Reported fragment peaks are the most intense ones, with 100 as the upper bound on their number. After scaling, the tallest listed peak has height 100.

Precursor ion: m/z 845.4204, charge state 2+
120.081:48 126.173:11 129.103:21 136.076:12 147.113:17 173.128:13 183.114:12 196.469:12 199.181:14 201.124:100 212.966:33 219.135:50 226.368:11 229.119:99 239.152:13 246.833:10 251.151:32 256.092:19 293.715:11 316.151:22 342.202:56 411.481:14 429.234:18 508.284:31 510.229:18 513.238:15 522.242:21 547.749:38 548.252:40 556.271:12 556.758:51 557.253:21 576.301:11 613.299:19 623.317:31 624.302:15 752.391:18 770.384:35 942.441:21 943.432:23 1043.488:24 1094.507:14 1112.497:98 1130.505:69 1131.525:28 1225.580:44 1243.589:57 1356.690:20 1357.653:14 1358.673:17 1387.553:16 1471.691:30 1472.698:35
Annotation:
- imm. F, 120.08
- y2-18, 201.12
- y2, 219.14
- ID internal, 229.12
- b2, 251.15
- y3-18, 316.15
- IID internal, 342.20
- y4-18, 429.23
- b5, 508.28
- b10-18^2, 513.24
- b10^2, 522.24
- b11-18^2, 556.76
- b12-18^2, 613.30
- b6, 623.32
- b7, 770.38
- b9, 942.44
- b10, 1043.49
- b11-18, 1112.50
- b11, 1130.51
- b12-18, 1225.58
- b12, 1243.59
- b13, 1356.69
- b14, 1471.69
- b14+i, 1472.70
Rank 1: LHSGIDFGDTSIIDLS, probability 99%
Elemental formula: C74H116N18O27 | Monoisotopic mass: 1688.8257 Da | Explained intensity: 67% | Backbone bonds with an ion: 10 of 15 | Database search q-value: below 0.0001 | Order taken from the database: L1-H2, S3-I5, G8-D9, L15-S16

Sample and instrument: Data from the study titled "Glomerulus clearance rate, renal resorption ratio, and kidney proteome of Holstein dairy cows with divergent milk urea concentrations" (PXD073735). Sample origin: Bos taurus. The sample: strain: German Holstein; material: kidney cortex and medulla; medium: total mixed ration, 15% crude protein. Protease for the digest: trypsin. The mass spectrometer was Q Exactive HF.